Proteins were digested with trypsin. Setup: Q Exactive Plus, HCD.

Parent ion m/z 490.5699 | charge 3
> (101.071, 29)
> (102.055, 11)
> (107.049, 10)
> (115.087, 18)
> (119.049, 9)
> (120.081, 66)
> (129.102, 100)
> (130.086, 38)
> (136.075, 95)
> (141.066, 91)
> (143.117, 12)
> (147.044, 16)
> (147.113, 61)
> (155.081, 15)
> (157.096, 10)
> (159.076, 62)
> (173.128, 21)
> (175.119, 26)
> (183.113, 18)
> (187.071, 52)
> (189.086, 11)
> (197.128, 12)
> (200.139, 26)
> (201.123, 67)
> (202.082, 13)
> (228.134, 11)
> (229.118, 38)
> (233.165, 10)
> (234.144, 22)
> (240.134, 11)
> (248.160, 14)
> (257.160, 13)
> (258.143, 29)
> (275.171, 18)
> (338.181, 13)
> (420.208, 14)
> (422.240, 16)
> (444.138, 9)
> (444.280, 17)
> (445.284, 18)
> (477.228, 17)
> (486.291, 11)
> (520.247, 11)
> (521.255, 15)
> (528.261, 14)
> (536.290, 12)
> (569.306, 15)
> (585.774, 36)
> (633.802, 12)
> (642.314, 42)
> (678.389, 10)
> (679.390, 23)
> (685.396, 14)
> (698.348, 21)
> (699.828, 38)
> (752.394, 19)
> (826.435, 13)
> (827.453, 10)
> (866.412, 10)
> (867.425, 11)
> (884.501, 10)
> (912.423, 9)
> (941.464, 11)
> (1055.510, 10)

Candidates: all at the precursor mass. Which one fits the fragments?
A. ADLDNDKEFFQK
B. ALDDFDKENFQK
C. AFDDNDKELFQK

Option: A; peptide: ADLDNDKEFFQK. Per candidate, the matched b and y ions number 12 for A, 8 for B and 4 for C.

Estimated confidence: 99%
Annotation:
- y1-H2O, 129.102
- imm. F, 120.081
- a2, 159.076
- y1, 147.113
- b2, 187.071
- y10(2+), 642.314
- y1-NH3, 130.086
- y11(2+), 699.828
- y9(2+), 585.774
- y2-NH3, 258.143
- imm. Q, 101.071
- y5, 698.348
- y2, 275.171
- y3, 422.240
- y4, 569.306
- y8(2+), 528.261
- y2-H2O, 257.160
- y10-NH3(2+), 633.802
- imm. E, 102.055
- y7, 941.464
- y8, 1055.510